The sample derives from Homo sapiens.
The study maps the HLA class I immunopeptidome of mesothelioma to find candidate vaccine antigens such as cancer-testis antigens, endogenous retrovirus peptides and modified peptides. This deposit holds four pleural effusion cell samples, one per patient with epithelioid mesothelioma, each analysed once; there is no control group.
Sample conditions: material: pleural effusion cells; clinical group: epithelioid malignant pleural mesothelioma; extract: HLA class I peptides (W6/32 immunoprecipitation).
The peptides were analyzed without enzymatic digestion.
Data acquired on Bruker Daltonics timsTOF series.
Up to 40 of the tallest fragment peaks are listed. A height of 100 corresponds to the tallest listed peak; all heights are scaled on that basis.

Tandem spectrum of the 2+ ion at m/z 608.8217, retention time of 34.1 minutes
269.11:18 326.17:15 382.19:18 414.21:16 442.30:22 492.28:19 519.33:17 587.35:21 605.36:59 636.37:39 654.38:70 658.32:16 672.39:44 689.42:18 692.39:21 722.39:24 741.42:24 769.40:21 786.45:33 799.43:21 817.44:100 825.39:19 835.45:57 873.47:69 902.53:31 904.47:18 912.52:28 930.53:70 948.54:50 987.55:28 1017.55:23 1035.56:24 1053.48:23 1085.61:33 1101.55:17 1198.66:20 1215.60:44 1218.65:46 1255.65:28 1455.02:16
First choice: ETLSKIYLSY (99%)
Elemental formula: C57H89N11O18 | Monoisotopic mass: 1215.6387 Da | Mass error: -8.1 ppm | Intensity explained: 52% | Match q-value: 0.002 | Protein match: Vacuolar protein sorting-associated protein 52 homolog (VPS52, Q8N1B4) | Protein positions: 290-299 | Neutral mass: 1215.629 Da | Residues whose order the peaks leave open: E1-L3
Fragment annotation: [(269.11, "y2"), (326.17, "b3-H2O"), (382.19, "y3"), (442.30, "LSKI internal"), (492.28, "SKIY internal"), (654.38, "b6-H2O"), (658.32, "y5"), (672.39, "b6"), (769.40, "y6-NH3"), (786.45, "y6"), (817.44, "b7-H2O"), (835.45, "b7"), (873.47, "y7"), (930.53, "b8-H2O"), (948.54, "b8"), (1017.55, "b9-H2O"), (1035.56, "b9")]